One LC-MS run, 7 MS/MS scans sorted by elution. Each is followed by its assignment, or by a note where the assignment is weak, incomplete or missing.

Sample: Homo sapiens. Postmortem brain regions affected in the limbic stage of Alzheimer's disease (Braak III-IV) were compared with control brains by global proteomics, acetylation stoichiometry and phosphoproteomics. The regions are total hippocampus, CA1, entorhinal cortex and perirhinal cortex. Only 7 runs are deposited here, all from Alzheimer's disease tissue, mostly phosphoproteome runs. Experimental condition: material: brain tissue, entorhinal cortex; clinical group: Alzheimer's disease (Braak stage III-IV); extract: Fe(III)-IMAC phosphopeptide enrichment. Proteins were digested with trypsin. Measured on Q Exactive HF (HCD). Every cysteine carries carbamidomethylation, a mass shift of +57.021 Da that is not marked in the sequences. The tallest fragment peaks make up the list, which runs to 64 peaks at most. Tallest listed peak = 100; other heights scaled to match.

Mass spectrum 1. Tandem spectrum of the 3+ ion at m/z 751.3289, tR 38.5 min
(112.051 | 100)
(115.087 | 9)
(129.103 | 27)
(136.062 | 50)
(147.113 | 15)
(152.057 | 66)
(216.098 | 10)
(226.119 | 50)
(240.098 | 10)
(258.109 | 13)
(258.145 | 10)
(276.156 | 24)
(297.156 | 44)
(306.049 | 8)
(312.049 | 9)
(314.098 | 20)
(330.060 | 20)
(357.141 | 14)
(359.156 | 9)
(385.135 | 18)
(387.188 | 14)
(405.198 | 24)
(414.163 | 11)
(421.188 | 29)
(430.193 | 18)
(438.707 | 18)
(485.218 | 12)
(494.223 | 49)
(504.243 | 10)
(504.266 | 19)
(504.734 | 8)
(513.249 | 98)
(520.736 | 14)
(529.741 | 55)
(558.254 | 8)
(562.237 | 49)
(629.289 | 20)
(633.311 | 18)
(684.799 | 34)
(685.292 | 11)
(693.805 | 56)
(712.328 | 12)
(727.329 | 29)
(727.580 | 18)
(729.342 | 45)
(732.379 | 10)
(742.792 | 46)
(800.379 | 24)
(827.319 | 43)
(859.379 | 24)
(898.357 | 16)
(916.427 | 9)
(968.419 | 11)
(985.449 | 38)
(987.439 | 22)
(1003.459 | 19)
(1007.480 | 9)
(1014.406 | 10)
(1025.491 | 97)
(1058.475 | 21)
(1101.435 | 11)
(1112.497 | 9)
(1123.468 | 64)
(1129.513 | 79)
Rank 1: KGEGDAATEQAAPQAPAS[Phospho]SEEK
How sure: tentative, 60%
Could also be: KGEGDAATEQAAPQAPASS[Phospho]EEK [tentative, 40%]
Too few site-determining ions to place the modification firmly.
Measured neutral mass: 2250.965 Da
Peak identities (top candidate):
147.11,y1
276.16,y2
405.20,y3
827.32,y7
414.16,y7++
898.36,y8
1123.47,y10
562.24,y10++
558.25,b6
629.29,b7
859.38,b9
430.19,b9++
987.44,b10
494.22,b10++
1058.48,b11
529.74,b11++
1129.51,b12
129.10,y1-H2O
258.15,y2-H2O
387.19,y3-H2O
729.34,y7-H3PO4
800.38,y8-H3PO4
1025.49,y10-H3PO4
513.25,y10-H3PO4++
297.16,b3-H2O
712.33,b8-H2O
421.19,b9-H2O++
485.22,b10-H2O++
520.74,b11-H2O++
226.12,internal PQ
240.10,internal EQ-H2O
258.11,internal EQ
359.16,internal TEQ

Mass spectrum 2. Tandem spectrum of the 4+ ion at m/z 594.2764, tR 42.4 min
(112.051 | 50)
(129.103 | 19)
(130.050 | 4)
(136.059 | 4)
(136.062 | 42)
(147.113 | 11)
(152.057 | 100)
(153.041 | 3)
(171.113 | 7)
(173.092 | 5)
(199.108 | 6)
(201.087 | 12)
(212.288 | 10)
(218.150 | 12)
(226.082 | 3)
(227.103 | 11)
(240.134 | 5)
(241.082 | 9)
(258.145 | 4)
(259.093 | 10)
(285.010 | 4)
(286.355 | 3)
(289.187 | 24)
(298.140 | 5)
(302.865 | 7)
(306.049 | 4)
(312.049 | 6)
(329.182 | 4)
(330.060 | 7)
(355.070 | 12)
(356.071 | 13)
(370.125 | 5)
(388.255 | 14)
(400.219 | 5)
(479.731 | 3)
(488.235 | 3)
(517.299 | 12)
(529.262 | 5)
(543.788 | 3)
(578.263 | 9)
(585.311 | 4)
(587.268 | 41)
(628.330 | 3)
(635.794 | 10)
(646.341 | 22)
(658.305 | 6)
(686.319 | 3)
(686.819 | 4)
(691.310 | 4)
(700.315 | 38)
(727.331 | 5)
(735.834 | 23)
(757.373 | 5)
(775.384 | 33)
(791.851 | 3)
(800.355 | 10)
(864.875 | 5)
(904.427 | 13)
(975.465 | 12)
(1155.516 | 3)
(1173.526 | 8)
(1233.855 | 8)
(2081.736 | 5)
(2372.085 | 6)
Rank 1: KEAAEEKEEEPEAEEEEVAAK
How sure: confident, 99%
Could also be: none
Calculated mass: 2373.0707 Da | Precursor mass error: +2.4 ppm | Measured neutral mass: 2373.076 Da
Peak identities:
147.11,y1
218.15,y2
289.19,y3
388.26,y4
517.30,y5
646.34,y6
775.38,y7
904.43,y8
975.47,y9
488.24,y9++
258.15,b2
329.18,b3
400.22,b4
529.26,b5
658.31,b6
1173.53,b10
587.27,b10++
635.79,b11++
700.32,b12++
735.83,b13++
800.36,b14++
864.88,b15++
129.10,y1-H2O
628.33,y6-H2O
757.37,y7-H2O
240.13,b2-H2O
1155.52,b10-H2O
578.26,b10-H2O++
691.31,b12-H2O++
171.11,internal VA
173.09,internal EA-CO
199.11,internal EP-CO
201.09,internal EA
227.10,internal EP
241.08,internal EE-H2O
259.09,internal EE
298.14,internal PEA

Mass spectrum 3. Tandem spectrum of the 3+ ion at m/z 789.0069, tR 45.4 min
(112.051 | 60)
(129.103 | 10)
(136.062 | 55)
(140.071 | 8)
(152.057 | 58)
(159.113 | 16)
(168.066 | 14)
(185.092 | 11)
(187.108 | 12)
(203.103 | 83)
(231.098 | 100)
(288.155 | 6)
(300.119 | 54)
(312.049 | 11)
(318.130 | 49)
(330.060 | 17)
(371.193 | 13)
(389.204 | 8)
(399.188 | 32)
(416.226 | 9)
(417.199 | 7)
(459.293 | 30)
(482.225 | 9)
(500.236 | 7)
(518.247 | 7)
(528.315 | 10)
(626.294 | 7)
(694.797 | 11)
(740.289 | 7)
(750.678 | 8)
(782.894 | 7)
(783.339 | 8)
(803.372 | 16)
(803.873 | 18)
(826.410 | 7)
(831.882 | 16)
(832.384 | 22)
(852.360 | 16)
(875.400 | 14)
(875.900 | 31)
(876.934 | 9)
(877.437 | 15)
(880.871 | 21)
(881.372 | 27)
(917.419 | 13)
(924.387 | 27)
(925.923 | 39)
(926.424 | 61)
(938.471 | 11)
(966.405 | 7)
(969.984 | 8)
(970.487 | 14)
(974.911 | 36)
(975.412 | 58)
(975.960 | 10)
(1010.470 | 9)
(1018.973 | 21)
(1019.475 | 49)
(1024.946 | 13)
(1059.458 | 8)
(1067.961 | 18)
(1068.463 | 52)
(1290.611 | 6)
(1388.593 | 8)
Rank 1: TESVTSGPMSPEGS[Phospho]PSKS[Phospho]PSKK
How sure: fairly confident, 85%
Could also be: none
Calculated mass: 2363.9957 Da | Precursor mass error: +1.3 ppm | Measured neutral mass: 2363.999 Da
Peak identities:
459.29,y4
626.29,y5
938.47,y8
1388.59,y12
694.80,y12++
852.36,y15++
880.87,y16++
924.39,y17++
974.91,y18++
1067.96,y20++
231.10,b2
318.13,b3
417.20,b4
518.25,b5
129.10,y1-H2O
528.32,y5-H3PO4
1290.61,y12-H3PO4
803.37,y15-H3PO4++
831.88,y16-H3PO4++
875.40,y17-H3PO4++
925.92,y18-H3PO4++
966.41,y18-NH3++
1018.97,y20-H3PO4++
300.12,b3-H2O
399.19,b4-H2O
500.24,b5-H2O
203.10,a2
389.20,a4
783.34,prec-NH3+++
159.11,internal SV-CO
185.09,internal SP
187.11,internal SV
288.16,internal SVT
803.87,y15-H3PO4++ 13C
832.38,y16-H3PO4++ 13C
881.37,y16++ 13C
926.42,y18-H3PO4++ 13C
975.41,y18++ 13C
1019.48,y20-H3PO4++ 13C

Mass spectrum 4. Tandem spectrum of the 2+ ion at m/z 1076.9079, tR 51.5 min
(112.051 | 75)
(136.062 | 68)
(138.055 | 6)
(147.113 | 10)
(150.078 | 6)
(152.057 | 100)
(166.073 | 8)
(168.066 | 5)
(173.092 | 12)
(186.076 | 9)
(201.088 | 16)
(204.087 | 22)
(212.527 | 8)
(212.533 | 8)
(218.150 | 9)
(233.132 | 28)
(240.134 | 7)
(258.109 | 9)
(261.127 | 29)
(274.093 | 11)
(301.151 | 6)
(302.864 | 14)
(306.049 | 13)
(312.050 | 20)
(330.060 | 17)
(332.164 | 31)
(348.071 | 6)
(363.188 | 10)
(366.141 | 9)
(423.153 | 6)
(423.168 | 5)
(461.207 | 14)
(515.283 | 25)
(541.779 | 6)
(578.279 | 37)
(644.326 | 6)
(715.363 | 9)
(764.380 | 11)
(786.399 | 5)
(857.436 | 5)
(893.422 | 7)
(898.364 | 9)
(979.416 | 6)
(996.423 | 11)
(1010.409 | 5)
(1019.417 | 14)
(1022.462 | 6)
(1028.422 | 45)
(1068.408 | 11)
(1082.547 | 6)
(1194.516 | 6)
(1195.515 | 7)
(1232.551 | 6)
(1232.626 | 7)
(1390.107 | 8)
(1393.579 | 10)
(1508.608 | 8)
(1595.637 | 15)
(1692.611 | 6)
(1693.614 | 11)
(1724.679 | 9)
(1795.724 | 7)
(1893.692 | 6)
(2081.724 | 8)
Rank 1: M[Oxidation]LAESDES[Phospho]GDEESVSQTDK
How sure: leaning, 80%
Could also be: M[Oxidation]LAES[Phospho]DESGDEESVSQTDK [doubtful, 15%]
Too few site-determining ions to place the modification firmly.
Measured neutral mass: 2151.801 Da
Peak identities (top candidate):
147.11,y1
363.19,y3
578.28,y5
764.38,y7
893.42,y8
1022.46,y9
1194.52,y11
1692.61,y15
261.13,b2
332.16,b3
461.21,b4
233.13,a2
1195.52,y11 13C
1693.61,y15 13C

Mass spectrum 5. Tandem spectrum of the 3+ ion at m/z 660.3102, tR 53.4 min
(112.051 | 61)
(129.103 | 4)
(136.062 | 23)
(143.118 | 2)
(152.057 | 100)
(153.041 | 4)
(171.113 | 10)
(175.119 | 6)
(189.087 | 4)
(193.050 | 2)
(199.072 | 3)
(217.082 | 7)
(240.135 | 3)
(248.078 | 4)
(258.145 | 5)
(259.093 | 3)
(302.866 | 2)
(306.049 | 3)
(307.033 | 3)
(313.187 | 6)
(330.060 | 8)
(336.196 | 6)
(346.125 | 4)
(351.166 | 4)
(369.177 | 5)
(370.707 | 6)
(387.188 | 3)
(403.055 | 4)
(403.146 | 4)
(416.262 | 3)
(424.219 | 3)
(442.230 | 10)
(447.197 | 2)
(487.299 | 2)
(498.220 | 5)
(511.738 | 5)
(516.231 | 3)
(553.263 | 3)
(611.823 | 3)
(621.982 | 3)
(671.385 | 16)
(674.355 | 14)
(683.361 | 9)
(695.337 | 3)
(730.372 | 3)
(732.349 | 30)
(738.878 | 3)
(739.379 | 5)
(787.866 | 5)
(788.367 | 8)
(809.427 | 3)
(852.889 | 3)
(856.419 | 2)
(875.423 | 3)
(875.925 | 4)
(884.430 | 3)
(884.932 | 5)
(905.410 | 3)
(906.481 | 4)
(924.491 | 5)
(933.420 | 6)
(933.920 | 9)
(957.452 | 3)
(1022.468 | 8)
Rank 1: LGSEEPSKEPSS[Phospho]PSAQLR
How sure: fairly confident, 95%
Could also be: none
Calculated mass: 1977.9045 Da | Precursor mass error: +2.2 ppm | Measured neutral mass: 1977.909 Da
Peak identities:
175.12,y1
416.26,y3
487.30,y4
671.39,y6
336.20,y6++
1022.47,y9
511.74,y9++
732.35,y13++
933.42,y17++
171.11,b2
258.15,b3
387.19,b4
516.23,b5
957.45,b9
370.71,y7-H3PO4++
924.49,y9-H3PO4
683.36,y13-H3PO4++
787.87,y14-H2O++
884.43,y17-H3PO4++
240.14,b3-H2O
369.18,b4-H2O
498.22,b5-H2O
143.12,a2
313.19,internal PSK
346.13,internal SEE
403.15,internal GSEE
442.23,internal EPSK
788.37,y14-H2O++ 13C
884.93,y17-H3PO4++ 13C
933.92,y17++ 13C

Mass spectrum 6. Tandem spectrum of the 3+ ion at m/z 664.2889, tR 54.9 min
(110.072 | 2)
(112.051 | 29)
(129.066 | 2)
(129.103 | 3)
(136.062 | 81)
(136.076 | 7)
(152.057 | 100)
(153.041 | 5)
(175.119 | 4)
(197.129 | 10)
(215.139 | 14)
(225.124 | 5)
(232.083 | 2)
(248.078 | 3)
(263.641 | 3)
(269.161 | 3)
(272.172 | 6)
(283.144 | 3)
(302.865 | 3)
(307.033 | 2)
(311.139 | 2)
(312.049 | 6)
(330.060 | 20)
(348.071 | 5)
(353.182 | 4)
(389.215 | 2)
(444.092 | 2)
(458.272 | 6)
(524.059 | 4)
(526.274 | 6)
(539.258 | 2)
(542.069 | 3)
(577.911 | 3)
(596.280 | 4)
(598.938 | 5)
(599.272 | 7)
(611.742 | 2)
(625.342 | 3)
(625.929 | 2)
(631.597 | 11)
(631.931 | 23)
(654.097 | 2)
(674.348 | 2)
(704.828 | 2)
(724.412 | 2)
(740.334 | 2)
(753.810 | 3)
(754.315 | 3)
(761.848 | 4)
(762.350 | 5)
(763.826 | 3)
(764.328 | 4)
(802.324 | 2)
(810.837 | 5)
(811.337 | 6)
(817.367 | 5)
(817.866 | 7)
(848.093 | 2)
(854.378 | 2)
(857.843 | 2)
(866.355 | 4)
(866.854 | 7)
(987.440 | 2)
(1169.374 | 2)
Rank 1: EIQNGNLHES[Phospho]DSESVPR
How sure: tentative, 60%
Could also be: EIQNGNLHESDS[Phospho]ESVPR [doubtful, 30%]
Too few site-determining ions to place the modification firmly.
Measured neutral mass: 1989.845 Da
Peak identities (top candidate):
175.12,y1
272.17,y2
458.27,y4
674.35,y6
611.74,y10++
753.81,y13++
810.84,y14++
987.44,y9-H3PO4
704.83,y13-H3PO4++
761.85,y14-H3PO4++
802.32,y14-NH3++
866.36,y15-NH3++
225.12,b2-H2O
353.18,b3-H2O
215.14,a2
110.07,immonium H
754.32,y13++ 13C
762.35,y14-H3PO4++ 13C
811.34,y14++ 13C
866.85,y15-NH3++ 13C

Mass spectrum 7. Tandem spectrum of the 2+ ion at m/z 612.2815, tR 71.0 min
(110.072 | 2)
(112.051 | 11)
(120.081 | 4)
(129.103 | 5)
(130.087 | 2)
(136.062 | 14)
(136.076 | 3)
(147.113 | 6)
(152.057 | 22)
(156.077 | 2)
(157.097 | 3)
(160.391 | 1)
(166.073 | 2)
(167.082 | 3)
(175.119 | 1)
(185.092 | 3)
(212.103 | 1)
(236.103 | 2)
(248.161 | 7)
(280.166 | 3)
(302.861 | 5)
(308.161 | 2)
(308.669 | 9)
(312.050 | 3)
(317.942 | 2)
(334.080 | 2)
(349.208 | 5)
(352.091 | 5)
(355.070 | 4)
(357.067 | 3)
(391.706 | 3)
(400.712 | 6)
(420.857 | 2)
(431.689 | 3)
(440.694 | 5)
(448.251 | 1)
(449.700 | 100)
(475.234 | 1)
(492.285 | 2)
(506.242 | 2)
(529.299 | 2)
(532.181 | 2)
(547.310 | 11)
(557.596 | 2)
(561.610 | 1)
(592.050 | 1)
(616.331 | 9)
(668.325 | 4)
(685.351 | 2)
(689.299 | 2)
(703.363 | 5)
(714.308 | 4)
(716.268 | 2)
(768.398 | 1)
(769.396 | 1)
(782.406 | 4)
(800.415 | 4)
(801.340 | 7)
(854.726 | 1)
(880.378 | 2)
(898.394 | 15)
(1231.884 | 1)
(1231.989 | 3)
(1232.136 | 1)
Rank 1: [Gln->pyro-Glu]-QTLPSS[Phospho]PTTTK
How sure: confident, 99%
Could also be: none
Calculated mass: 1222.5482 Da | Precursor mass error: +0.2 ppm | Measured neutral mass: 1222.548 Da
Peak identities:
147.11,y1
248.16,y2
349.21,y3
547.31,y5
714.31,y6
801.34,y7
898.39,y8
449.70,y8++
506.24,y9++
129.10,y1-H2O
130.09,y1-NH3
529.30,y5-H2O
616.33,y6-H3PO4
308.67,y6-H3PO4++
703.36,y7-H3PO4
800.42,y8-H3PO4
880.38,y8-H2O
400.71,y8-H3PO4++
440.69,y8-H2O++
308.16,b3-H2O
185.09,a2
334.08,internal PSS[Phospho]-H2O
352.09,internal PSS[Phospho]